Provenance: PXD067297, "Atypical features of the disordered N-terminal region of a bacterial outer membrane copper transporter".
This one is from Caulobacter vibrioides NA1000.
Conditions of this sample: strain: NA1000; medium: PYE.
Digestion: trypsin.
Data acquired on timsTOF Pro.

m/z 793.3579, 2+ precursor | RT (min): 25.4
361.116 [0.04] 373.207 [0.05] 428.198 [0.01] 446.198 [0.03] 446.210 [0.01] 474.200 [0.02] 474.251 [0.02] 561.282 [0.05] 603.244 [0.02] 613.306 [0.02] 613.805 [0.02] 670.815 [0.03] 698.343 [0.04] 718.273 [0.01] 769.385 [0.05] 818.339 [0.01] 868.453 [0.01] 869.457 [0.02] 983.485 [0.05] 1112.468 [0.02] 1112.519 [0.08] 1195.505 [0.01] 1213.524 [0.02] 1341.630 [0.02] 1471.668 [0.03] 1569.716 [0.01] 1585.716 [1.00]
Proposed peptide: GGMDIEDVAHSTPEK
Match confidence: 99%
Modifications: none
Chemical formula: C65H104N18O26S
Calculated mass: 1584.7090 Da
Share of listed intensity explained: 93%
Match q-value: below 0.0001
Protein's organism: Caulobacter vibrioides
Neutral mass: 1584.701 Da
Specificity: one end was not made by the enzyme
Order not shown by the fragments: P13-K15
Peak labels: {"precursor": 1585.72, "y10": 1112.52, "y7": 769.39, "y9": 983.49, "y3": 373.21, "y5": 561.28, "b4": 361.12, "y6": 698.34, "y12++": 670.82, "y13": 1471.67, "y11++ iso1": 613.81, "y11++": 613.31, "b11": 1112.47, "b12": 1213.52, "b5": 474.20, "b6": 603.24, "y4": 474.25, "b7": 718.27, "b12-H2O": 1195.51, "y8": 868.45}